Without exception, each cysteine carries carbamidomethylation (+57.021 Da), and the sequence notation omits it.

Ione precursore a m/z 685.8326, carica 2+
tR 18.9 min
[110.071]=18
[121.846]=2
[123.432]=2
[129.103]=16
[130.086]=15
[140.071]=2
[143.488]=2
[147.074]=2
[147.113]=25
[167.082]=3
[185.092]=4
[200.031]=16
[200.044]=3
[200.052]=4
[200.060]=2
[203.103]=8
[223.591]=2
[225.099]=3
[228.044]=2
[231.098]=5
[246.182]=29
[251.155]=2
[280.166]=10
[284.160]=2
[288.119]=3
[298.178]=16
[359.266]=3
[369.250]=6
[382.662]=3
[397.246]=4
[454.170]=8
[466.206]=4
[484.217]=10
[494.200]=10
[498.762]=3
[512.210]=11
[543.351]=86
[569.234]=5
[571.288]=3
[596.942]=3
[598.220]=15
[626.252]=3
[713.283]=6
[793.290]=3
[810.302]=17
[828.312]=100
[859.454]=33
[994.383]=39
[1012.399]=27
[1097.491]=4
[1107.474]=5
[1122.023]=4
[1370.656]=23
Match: TEGSHGGSDPSIVK
P(correct): 0.99
Could also be: none close
Modified residues: none
Calculated mass: 1369.6474 Da
Mass error: +2.4 ppm
Backbone bonds with an ion: 11 of 13
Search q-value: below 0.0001
Order not shown by the fragments: T1-E2, P10-S11
Peaks accounted for:
[110.071]=18 "immonium H"
[121.846]=2 "?"
[123.432]=2 "?"
[129.103]=16 "y1-H2O+"
[130.086]=15 "y1-NH3+"
[140.071]=2 "?"
[143.488]=2 "?"
[147.074]=2 "?"
[147.113]=25 "y1+"
[167.082]=3 "internal-PS-H2O"
[185.092]=4 "internal-PS"
[200.031]=16 "?"
[200.044]=3 "?"
[200.052]=4 "?"
[200.060]=2 "?"
[203.103]=8 "a2+"
[223.591]=2 "?"
[225.099]=3 "internal-SH"
[228.044]=2 "?"
[231.098]=5 "b2+"
[246.182]=29 "y2+"
[251.155]=2 "?"
[280.166]=10 "internal-PSI-H2O"
[284.160]=2 "?"
[288.119]=3 "b3+"
[298.178]=16 "internal-PSI"
[359.266]=3 "y3+"
[369.250]=6 "?"
[382.662]=3 "?"
[397.246]=4 "internal-PSIV"
[454.170]=8 "?"
[466.206]=4 "?"
[484.217]=10 "a5+"
[494.200]=10 "b5-H2O+"
[498.762]=3 "y10++"
[512.210]=11 "b5+"
[543.351]=86 "y5+"
[569.234]=5 "b6+"
[571.288]=3 "?"
[596.942]=3 "?"
[598.220]=15 "?"
[626.252]=3 "b7+"
[713.283]=6 "b8+"
[793.290]=3 "?"
[810.302]=17 "b9-H2O+"
[828.312]=100 "b9+"
[859.454]=33 "y9+"
[994.383]=39 "b11-H2O+"
[1012.399]=27 "b11+"
[1097.491]=4 "?"
[1107.474]=5 "b12-H2O+"
[1122.023]=4 "?"
[1370.656]=23 "prec+"

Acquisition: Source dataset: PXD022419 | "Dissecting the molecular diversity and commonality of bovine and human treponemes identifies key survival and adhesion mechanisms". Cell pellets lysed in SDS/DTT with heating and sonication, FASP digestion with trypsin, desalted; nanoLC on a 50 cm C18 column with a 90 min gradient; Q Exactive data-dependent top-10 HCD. Sample conditions: organism: Treponema phagedenis; material: cell pellet. Protease for the digest: trypsin. Data acquired on Q Exactive.